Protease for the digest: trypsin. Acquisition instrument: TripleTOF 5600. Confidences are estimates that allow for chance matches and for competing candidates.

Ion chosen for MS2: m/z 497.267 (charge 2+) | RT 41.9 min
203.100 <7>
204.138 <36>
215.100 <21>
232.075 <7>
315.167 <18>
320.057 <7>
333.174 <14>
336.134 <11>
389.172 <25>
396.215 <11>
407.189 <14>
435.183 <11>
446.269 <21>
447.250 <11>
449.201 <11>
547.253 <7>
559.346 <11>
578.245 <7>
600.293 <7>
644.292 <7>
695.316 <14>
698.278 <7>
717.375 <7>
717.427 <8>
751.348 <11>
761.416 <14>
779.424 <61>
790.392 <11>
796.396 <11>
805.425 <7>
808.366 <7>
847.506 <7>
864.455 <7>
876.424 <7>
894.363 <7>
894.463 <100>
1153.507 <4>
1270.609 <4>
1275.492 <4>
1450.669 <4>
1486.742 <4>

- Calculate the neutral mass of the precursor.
  The calculation (m/z − 1.00728) × 2 returns 992.519 Da.

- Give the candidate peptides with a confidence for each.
  VDGYILEGK
Conf.: high, 99%

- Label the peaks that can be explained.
  894.463: y8
779.424: y7
204.138: y2
446.269: y4
215.100: b2
315.167: y3-H2O
333.174: y3
407.189: a4
761.416: y7-H2O
790.392: b7
559.346: y5
435.183: b4
449.201: DGYI internal
876.424: y8-H2O

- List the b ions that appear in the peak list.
  b2, b4 and b7.

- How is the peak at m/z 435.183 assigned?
  For m/z 435.183, the assignment is b4: the first 4 residues (VDGY), charge 1+.

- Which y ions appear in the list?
  y2, y3, y4, y5, y7 and y8.

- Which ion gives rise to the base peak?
  At m/z 894.463 the ion is y8, which denotes the last 8 residues (DGYILEGK), charge 1+.